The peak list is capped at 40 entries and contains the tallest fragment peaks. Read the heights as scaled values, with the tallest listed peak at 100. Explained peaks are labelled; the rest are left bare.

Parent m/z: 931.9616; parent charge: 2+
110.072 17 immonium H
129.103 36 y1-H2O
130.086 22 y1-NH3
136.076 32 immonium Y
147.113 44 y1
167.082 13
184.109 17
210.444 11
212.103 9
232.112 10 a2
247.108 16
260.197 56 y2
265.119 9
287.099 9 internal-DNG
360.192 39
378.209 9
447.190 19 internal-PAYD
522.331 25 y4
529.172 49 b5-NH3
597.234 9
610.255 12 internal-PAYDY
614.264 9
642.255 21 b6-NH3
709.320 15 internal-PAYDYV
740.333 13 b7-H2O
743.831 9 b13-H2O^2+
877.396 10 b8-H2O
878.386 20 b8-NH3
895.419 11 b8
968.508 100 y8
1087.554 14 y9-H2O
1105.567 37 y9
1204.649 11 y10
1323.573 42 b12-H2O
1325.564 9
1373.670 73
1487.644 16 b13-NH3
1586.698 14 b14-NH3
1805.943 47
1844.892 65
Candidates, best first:
#1 QMDNGLVHPAYDYVLK | 90%
Modified residues: none; Formula: C84H127N21O25S; Calculated mass: 1861.9033 Da; Error: +2.9 ppm; Share of listed intensity explained: 67%; Cleavages seen: 6 of 15; Source protein: Glycine--tRNA ligase alpha subunit (glyQ, P54380); Location: 223-238; Protein's organism: Bacillus subtilis; Stretches of unproven order: Q1-L6, P9-D12, Y13-V14

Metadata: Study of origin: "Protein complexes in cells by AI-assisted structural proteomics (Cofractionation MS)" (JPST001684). The analysed material came from Bacillus subtilis subsp. subtilis str. 168. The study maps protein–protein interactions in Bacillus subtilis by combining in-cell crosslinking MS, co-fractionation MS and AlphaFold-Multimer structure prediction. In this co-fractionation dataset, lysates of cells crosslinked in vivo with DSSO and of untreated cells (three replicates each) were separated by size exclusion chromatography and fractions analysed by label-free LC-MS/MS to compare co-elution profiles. The sample: strain: 168. The protein sample was treated with trypsin for digestion. Instrument used: Q Exactive.